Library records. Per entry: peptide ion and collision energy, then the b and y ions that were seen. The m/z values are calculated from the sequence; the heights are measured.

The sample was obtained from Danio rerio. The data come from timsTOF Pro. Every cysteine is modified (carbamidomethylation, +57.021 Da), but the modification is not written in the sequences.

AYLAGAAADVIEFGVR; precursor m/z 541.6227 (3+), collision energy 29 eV
235.108 27 b2
274.187 27 y2
331.209 38 y3
348.192 40 b3
419.229 23 b4
476.250 38 b5
478.277 62 y4
503.272 34 y9^2
547.287 31 b6
607.320 100 y5
618.325 25 b7
689.362 28 b8
694.880 37 y14^2
720.404 66 y6
804.389 37 b9
819.472 25 y7
934.499 24 y8
1005.536 42 y9

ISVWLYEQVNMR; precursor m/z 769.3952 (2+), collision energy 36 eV
420.202 60 y3
486.271 48 b4
519.271 100 y4
599.355 24 b5
647.329 60 y5
776.372 68 y6
891.461 53 b7
939.435 12 y7
1052.519 10 y8
1118.588 36 b9
1238.599 10 y9
1337.667 29 y10

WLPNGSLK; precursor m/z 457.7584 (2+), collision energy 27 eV
260.197 54 y2
300.171 33 b2
347.229 40 y3
404.250 77 y4
518.293 47 y5
615.346 66 y6
728.430 100 y7
768.404 7 b7

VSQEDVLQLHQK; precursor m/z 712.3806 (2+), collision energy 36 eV
275.171 56 y2
412.230 64 y3
444.209 71 b4
525.314 100 y4
559.236 49 b5
653.373 34 y5
658.304 39 b6
766.457 43 y6
771.388 11 b7
865.525 30 y7
899.447 71 b8
980.552 73 y8
1109.595 36 y9
1149.590 40 b10

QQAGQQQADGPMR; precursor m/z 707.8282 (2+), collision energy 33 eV
257.124 54 b2
328.162 46 b3
385.183 52 b4
403.212 22 y3
460.234 100 y4
513.242 23 b5
575.261 8 y5
646.298 60 y6
774.356 30 y7
840.396 53 b8
902.415 21 y8
1087.495 19 y10

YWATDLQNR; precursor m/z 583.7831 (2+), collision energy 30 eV
350.150 58 b2
417.220 36 y3
530.305 62 y4
645.331 75 y5
746.379 11 y6
817.416 100 y7
1003.496 8 y8

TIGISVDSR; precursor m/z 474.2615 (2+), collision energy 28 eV
262.151 25 y2
272.160 9 b3
377.178 8 y3
385.245 9 b4
476.246 14 y4
563.278 44 y5
676.362 7 y6
733.384 100 y7
846.468 2 y8

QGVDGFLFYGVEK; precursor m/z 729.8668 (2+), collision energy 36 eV
285.156 82 b3
400.183 22 b4
432.245 67 y4
595.309 40 y5
742.377 100 y6
855.461 84 y7
1002.529 16 y8
1059.551 53 y9
1174.578 18 y10

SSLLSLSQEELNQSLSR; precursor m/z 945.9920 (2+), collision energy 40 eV
262.151 54 y2
288.155 78 b3
401.239 37 b4
462.267 59 y4
488.271 52 b5
590.326 23 y5
601.356 31 b6
688.388 54 b7
704.369 29 y6
817.453 76 y7
945.489 63 b9
946.495 100 y8
1074.531 12 b10
1075.538 23 y9
1203.596 24 y10
1290.628 11 y11